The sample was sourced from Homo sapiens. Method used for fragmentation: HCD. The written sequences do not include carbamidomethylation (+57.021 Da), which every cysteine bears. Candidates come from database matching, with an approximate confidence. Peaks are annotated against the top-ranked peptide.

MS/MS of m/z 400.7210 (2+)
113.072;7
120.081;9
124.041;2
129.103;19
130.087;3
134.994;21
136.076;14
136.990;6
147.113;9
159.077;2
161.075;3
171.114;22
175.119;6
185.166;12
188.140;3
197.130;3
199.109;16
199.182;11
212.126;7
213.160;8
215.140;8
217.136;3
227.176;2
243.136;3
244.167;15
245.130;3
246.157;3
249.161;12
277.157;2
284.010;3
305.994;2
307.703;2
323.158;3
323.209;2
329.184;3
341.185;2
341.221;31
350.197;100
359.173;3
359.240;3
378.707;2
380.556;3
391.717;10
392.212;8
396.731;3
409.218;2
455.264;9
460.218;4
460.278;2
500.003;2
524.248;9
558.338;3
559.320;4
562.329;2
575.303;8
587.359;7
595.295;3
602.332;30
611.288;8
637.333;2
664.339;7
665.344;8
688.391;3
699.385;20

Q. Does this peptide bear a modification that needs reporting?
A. No, nothing to report.

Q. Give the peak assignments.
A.
147.11  y1
244.17  y2
341.22  y3
455.26  y4
602.33  y5
699.39  y6
350.20  y6^2+
199.11  b2
460.22  b4
129.10  y1-H2O
130.09  y1-NH3
323.21  y3-H2O
171.11  a2
391.72  precursor-H2O^2+
217.14  int PF-CO
245.13  int PF
359.17  int PFN
120.08  immonium F

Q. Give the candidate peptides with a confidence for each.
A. TPFNPPK
Estimated probability: 99%

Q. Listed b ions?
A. b2 and b4.

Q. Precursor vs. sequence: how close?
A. Error +5.7 ppm vs. calculated m/z 400.7187.